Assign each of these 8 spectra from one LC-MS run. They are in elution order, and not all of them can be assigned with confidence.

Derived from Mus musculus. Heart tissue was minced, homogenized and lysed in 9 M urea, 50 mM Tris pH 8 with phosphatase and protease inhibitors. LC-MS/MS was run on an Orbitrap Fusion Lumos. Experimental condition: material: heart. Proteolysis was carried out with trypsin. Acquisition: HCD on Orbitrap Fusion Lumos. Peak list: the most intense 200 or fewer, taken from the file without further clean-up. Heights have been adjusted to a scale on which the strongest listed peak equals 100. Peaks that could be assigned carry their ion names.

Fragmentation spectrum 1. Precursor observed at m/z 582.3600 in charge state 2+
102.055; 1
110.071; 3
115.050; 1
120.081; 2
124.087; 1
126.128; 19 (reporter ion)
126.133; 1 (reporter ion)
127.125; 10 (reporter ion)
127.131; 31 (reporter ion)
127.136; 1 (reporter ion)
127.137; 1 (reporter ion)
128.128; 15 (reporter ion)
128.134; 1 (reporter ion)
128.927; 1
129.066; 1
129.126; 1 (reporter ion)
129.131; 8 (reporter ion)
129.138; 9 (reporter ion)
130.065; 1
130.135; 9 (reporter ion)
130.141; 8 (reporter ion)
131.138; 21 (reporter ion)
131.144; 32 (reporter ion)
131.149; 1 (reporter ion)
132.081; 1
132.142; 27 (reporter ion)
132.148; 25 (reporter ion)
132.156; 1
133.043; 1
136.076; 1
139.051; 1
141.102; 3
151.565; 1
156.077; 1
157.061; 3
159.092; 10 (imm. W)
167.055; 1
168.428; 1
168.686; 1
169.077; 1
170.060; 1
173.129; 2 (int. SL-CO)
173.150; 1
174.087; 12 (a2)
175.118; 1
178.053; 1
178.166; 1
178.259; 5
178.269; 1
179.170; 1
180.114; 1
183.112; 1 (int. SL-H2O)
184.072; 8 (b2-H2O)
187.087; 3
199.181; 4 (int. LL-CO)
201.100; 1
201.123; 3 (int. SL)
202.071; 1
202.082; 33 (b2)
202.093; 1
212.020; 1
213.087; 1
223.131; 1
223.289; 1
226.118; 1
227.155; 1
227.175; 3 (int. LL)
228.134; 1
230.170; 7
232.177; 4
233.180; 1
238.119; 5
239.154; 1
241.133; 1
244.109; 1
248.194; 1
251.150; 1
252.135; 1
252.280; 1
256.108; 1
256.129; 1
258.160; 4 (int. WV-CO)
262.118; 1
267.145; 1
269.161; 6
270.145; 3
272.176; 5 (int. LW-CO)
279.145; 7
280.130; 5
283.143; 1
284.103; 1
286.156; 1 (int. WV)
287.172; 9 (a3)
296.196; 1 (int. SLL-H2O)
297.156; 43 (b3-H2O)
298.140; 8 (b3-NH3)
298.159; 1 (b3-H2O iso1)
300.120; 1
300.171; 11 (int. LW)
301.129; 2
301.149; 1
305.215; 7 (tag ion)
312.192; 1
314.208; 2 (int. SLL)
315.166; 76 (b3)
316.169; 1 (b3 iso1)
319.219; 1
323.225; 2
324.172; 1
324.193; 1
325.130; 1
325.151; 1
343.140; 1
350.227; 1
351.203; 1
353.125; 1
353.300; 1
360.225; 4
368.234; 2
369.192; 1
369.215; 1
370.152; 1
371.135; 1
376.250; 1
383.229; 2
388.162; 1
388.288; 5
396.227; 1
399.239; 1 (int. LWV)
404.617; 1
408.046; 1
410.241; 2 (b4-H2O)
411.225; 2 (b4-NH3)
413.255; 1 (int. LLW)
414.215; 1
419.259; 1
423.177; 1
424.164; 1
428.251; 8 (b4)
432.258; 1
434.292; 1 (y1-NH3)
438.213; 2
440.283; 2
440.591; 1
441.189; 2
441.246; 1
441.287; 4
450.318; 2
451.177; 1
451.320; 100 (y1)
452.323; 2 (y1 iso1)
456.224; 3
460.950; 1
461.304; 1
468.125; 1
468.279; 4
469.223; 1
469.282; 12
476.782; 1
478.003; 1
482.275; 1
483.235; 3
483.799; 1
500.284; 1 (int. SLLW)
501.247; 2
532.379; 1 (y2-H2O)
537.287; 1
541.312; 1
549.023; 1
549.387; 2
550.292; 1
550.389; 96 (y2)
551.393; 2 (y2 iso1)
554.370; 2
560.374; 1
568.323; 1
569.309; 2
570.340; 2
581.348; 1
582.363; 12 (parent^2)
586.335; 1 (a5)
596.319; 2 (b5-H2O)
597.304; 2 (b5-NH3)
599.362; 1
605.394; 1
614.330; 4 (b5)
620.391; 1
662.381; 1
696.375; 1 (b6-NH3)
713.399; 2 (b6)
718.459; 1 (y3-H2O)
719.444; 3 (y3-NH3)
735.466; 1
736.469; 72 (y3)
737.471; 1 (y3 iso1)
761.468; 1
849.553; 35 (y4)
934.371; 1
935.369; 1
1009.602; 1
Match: NSLLWVK(tmtpro) [possible]; alternatively NSILWVK(tmtpro) [possible]

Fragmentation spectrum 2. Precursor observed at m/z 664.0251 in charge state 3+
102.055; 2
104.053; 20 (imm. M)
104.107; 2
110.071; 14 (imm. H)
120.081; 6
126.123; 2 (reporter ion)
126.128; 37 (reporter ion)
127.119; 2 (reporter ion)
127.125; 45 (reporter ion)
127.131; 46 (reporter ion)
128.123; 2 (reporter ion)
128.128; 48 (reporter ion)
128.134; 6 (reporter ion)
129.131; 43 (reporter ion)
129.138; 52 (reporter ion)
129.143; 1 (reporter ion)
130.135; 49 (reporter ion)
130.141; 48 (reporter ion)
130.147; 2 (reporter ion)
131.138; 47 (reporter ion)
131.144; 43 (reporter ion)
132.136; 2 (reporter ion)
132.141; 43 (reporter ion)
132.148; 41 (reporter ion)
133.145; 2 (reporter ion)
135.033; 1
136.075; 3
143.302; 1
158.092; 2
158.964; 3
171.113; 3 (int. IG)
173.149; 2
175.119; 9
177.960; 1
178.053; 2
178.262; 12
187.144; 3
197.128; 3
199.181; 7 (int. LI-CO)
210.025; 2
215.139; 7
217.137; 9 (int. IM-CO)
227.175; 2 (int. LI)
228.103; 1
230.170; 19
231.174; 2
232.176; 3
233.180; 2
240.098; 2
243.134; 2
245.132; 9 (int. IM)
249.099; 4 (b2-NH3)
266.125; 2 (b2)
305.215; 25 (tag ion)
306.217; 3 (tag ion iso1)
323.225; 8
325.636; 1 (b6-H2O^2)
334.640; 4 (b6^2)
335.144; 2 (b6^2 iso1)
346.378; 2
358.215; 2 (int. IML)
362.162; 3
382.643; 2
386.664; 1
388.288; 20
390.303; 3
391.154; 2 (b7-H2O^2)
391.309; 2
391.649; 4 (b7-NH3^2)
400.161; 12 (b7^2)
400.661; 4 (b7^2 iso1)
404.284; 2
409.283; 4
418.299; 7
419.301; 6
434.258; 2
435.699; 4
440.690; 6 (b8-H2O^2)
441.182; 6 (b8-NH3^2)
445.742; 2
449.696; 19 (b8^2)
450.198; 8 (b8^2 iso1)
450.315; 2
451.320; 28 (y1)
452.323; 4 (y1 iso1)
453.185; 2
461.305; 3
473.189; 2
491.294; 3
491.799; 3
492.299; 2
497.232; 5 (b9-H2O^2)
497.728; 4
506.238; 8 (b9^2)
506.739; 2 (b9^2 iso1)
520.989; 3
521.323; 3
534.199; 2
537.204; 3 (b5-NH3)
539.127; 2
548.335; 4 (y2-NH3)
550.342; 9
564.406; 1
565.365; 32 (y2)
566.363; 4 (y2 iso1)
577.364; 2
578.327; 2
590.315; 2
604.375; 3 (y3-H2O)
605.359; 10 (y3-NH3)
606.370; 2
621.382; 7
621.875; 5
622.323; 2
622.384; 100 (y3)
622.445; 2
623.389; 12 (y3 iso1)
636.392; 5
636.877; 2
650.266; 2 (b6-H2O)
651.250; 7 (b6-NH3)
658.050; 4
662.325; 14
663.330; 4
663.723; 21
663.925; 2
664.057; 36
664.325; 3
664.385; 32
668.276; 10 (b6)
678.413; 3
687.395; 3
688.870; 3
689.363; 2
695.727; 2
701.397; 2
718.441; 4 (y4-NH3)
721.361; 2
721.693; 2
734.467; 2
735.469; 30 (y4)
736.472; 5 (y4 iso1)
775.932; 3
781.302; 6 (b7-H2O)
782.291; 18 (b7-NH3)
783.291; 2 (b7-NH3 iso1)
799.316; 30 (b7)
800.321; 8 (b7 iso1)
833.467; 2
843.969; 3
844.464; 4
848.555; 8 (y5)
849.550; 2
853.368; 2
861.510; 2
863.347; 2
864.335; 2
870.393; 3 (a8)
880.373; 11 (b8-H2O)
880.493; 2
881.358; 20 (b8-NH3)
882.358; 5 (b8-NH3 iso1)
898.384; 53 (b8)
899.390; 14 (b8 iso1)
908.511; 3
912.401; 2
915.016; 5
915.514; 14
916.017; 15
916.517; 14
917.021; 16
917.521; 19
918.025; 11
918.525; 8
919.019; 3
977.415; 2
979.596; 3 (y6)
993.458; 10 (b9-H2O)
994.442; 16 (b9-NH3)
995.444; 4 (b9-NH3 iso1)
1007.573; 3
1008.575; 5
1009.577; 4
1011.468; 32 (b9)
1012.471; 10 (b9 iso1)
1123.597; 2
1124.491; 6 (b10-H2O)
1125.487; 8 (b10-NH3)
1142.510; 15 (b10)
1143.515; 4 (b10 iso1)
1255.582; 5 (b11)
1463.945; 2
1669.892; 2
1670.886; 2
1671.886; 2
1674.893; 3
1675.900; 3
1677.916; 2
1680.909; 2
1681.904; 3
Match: QHSNSNMVIMLIGNK(tmtpro) [confident]
Formula: C78[13C]7H145N23[15N]2O25S2 | Share of listed intensity explained: 71% | Backbone bonds with an ion: 10 of 14 | Protein: Ras-related protein Rab-2A (Rab2a, P53994) | Residues: 106-120 | Species: Mus musculus

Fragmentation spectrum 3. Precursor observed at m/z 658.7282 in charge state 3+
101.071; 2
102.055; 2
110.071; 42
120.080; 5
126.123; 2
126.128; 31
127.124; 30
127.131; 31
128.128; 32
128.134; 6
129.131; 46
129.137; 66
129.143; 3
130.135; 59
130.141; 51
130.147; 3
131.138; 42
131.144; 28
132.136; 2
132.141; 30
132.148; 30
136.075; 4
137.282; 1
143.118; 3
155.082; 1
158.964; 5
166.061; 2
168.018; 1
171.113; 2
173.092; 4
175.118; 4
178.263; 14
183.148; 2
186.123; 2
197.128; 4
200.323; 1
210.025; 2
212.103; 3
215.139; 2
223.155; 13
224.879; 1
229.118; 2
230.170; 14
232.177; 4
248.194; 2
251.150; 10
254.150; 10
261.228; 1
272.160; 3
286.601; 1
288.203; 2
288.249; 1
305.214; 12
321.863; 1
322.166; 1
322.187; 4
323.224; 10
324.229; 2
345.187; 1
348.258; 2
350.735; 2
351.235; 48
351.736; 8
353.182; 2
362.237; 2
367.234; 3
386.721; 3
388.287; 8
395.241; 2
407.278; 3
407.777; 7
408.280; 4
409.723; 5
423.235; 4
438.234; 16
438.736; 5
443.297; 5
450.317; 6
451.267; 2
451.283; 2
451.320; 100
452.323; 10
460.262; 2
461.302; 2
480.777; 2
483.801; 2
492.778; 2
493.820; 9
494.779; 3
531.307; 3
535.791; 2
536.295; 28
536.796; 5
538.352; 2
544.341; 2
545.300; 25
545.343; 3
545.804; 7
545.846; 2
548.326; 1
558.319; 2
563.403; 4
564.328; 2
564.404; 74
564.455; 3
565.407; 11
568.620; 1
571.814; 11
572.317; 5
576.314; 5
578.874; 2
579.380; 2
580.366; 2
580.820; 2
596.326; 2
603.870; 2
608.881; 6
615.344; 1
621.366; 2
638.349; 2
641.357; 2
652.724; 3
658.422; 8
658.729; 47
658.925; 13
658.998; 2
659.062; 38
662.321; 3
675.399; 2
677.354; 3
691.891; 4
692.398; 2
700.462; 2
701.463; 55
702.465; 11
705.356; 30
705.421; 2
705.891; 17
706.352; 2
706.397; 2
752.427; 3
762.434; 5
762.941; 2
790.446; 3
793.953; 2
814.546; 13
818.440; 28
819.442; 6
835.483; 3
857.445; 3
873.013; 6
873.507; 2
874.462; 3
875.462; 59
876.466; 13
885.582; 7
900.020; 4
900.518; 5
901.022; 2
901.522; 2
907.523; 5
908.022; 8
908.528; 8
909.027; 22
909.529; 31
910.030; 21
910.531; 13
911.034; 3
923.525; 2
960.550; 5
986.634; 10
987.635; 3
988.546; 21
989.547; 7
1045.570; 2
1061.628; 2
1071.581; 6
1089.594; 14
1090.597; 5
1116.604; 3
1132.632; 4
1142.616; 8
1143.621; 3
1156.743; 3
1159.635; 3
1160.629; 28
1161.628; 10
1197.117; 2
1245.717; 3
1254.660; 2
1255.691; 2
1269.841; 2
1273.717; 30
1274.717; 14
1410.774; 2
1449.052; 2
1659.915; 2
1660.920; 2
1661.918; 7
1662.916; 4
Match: none found

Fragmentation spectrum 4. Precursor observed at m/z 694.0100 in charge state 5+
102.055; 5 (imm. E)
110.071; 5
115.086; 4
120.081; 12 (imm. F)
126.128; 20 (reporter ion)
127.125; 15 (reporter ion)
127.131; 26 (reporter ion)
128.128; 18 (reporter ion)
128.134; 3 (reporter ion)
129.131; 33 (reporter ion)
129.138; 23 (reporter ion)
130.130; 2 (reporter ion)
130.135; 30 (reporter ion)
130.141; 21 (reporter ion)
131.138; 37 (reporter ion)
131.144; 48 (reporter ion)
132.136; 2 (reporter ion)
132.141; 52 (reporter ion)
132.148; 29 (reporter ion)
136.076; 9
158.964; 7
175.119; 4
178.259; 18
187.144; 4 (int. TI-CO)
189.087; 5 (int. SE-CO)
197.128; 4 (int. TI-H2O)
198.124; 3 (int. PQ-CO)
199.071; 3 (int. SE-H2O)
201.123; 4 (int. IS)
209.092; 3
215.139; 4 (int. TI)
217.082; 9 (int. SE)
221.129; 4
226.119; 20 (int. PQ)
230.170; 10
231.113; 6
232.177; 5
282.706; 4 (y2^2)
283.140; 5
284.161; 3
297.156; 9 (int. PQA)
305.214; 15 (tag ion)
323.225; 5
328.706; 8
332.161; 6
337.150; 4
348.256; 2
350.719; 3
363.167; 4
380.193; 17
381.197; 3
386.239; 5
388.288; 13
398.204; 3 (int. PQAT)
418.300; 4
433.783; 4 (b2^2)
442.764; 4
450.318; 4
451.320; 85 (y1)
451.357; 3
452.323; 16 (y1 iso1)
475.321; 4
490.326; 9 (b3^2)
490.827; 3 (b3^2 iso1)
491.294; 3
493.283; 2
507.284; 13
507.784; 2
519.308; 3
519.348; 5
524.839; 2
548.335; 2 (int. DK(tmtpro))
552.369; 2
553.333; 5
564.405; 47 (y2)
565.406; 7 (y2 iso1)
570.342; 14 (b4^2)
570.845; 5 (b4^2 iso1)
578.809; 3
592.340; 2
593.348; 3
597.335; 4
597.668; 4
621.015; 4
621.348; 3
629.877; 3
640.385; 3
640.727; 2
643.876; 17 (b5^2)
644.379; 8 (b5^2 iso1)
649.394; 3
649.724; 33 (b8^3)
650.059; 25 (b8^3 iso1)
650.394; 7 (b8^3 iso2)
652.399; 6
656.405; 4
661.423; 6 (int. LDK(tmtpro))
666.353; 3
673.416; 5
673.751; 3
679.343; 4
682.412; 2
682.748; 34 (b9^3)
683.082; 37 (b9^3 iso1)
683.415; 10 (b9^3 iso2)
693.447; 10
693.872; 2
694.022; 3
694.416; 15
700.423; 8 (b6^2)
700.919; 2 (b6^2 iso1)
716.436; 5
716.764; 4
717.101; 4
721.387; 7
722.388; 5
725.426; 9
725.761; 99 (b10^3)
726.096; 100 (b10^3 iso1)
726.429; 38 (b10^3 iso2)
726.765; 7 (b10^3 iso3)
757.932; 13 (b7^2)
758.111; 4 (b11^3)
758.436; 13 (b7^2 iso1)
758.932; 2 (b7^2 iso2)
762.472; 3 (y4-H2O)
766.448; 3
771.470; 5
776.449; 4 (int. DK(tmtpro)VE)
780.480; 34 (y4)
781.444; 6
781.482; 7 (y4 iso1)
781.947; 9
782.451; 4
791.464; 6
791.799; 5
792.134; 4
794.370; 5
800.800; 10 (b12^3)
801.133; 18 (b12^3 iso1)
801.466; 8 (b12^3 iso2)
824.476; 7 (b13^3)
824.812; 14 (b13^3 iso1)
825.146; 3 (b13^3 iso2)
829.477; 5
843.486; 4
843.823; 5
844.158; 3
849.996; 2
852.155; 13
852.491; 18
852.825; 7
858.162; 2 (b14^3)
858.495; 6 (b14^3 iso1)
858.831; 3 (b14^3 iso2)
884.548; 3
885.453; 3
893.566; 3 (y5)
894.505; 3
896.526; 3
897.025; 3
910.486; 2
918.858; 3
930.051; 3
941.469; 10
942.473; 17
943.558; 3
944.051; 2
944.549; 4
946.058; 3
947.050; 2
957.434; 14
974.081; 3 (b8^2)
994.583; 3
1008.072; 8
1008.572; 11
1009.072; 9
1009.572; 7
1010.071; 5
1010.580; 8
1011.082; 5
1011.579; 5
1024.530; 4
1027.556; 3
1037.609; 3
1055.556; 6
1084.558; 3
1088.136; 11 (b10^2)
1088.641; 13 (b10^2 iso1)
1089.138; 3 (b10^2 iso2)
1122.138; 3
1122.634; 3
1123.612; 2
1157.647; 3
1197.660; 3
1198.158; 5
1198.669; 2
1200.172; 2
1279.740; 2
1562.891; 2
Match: (tmtpro)-EK(tmtpro)LC(cam)FLDK(tmtpro)VEPQATISEIK(tmtpro) with an M+1 precursor [probable]
Formula: C132[13C]28H266N28[15N]8O44S | Share of listed intensity explained: 67% | Backbone bonds with an ion: 16 of 18 | Protein: Very-long-chain enoyl-CoA reductase (Tecr, Q9CY27) | Residues: 15-33 | Species: Mus musculus

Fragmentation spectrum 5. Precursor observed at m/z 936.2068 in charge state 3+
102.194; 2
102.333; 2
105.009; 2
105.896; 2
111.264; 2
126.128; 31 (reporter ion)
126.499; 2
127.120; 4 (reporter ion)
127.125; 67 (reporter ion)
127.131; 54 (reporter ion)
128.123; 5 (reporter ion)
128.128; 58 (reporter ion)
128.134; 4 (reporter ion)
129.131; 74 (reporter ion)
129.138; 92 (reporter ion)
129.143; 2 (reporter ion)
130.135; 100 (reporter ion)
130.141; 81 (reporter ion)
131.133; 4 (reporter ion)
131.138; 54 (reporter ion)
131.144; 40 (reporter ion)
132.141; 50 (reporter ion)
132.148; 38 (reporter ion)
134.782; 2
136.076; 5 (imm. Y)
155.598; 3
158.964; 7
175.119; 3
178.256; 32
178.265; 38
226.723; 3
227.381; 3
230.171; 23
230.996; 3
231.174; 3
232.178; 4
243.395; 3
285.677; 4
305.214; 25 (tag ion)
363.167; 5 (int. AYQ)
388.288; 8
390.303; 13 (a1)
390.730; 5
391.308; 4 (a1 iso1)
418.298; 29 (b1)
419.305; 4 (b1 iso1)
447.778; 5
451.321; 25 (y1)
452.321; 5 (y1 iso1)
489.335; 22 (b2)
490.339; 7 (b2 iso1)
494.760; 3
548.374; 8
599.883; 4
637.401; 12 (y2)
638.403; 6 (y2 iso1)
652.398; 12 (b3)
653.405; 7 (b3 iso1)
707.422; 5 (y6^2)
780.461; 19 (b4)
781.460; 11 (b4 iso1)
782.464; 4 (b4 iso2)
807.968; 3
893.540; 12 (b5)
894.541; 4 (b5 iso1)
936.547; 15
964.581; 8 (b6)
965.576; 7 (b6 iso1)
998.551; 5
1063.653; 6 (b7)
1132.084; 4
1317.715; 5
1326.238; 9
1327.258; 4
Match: (tmtpro)-IAYQLAVEAESEQK(tmtpro)WK(tmtpro) with an M+1 precursor [confident]
Formula: C110[13C]21H208N24[15N]6O36 | Share of listed intensity explained: 82% | Backbone bonds with an ion: 10 of 15 | Protein: Coatomer subunit beta' (Copb2, O55029) | Residues: 656-671 | Species: Mus musculus

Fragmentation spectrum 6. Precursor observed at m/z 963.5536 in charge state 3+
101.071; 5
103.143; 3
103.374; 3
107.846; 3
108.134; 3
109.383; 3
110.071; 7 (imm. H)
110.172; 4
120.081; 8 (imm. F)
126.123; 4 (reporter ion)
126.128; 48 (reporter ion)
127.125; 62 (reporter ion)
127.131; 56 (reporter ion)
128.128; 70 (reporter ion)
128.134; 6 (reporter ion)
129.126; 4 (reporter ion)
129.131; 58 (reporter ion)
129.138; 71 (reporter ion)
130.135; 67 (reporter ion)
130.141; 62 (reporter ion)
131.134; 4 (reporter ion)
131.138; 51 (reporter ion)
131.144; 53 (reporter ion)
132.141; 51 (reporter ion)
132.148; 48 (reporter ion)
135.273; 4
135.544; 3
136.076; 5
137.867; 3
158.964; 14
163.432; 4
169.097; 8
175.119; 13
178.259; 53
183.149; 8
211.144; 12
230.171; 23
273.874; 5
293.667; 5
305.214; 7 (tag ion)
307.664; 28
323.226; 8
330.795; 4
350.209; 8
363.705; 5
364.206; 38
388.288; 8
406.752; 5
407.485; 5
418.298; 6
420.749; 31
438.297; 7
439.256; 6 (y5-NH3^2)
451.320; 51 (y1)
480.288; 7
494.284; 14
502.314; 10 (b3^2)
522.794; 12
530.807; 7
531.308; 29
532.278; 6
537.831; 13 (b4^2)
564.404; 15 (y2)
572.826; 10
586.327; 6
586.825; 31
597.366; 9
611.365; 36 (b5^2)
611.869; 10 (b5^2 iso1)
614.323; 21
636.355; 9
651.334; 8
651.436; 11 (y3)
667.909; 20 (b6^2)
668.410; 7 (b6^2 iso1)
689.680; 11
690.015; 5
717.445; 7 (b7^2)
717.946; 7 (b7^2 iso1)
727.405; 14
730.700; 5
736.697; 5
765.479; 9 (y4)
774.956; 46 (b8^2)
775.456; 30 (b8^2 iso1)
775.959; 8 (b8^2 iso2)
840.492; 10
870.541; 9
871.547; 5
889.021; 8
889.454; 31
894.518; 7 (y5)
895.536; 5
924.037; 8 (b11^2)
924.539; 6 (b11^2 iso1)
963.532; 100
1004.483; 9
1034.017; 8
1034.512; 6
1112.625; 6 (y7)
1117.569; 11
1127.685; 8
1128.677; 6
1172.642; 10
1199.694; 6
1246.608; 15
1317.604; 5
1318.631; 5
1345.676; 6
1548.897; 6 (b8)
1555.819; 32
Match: (tmtpro)-K(tmtpro)HEAFLVDLNAFENSIK(tmtpro) with an M+1 precursor [likely]; alternatively (tmtpro)-K(tmtpro)HEAFLVDLN(deam)AFENSIK(tmtpro) [unlikely]
Protein: Spectrin alpha chain, erythrocytic 1 (Spta1, P08032) | Residues: 938-954 | Species: Mus musculus

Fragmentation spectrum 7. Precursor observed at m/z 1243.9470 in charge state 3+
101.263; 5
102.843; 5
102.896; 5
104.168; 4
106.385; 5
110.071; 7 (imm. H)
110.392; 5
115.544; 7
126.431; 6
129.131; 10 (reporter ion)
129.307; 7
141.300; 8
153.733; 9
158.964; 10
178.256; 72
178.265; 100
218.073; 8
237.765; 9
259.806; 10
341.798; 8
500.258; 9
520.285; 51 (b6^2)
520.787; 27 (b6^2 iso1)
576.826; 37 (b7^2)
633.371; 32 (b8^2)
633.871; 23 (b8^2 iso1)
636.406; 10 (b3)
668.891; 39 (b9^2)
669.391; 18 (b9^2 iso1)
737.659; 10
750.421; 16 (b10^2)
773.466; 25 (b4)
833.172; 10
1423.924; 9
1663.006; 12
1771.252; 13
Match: (tmtpro)-AFIHHELLAYLYSSADQSSLMEESAEQAQR with an M+1 precursor [possible]

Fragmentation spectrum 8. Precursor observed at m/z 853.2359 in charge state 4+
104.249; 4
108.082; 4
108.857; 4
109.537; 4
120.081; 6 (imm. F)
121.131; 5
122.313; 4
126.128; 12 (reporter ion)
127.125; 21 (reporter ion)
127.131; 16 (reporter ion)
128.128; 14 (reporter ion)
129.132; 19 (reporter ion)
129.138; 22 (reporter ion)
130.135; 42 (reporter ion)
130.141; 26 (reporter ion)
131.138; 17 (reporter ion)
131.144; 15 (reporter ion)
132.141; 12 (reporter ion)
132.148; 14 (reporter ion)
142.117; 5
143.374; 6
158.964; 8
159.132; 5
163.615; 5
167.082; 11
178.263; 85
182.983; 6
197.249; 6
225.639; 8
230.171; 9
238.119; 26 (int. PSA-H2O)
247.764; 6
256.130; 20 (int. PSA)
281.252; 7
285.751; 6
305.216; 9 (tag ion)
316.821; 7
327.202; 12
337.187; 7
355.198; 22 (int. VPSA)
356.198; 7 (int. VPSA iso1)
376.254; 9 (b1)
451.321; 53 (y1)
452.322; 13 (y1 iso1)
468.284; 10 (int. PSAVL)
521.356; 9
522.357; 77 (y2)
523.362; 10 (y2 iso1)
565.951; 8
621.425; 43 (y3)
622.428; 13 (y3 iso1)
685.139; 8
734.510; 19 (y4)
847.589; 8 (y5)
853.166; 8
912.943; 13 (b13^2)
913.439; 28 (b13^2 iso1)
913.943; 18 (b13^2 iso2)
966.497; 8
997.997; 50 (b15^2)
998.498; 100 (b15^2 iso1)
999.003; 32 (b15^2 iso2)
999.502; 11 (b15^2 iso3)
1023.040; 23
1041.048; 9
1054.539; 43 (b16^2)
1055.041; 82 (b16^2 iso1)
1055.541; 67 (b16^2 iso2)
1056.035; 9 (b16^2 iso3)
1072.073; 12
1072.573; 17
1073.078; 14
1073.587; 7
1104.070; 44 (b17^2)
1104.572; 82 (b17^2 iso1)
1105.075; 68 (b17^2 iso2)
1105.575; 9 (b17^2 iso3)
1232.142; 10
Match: (tmtpro)-AFSEADM(ox)ERPLQELGLVPSAVLIVAK(tmtpro) with an M+2 precursor [probable]; alternatively (tmtpro)-AFSEADMERP(ox)LQELGLVPSAVLIVAK(tmtpro) with an M+2 precursor [unlikely]
Formula: C141[13C]14H257N33[15N]4O45S | Share of listed intensity explained: 78% | Backbone bonds with an ion: 10 of 25 | Protein: UBX domain-containing protein 1 (Ubxn1, Q922Y1) | Residues: 268-293 | Species: Mus musculus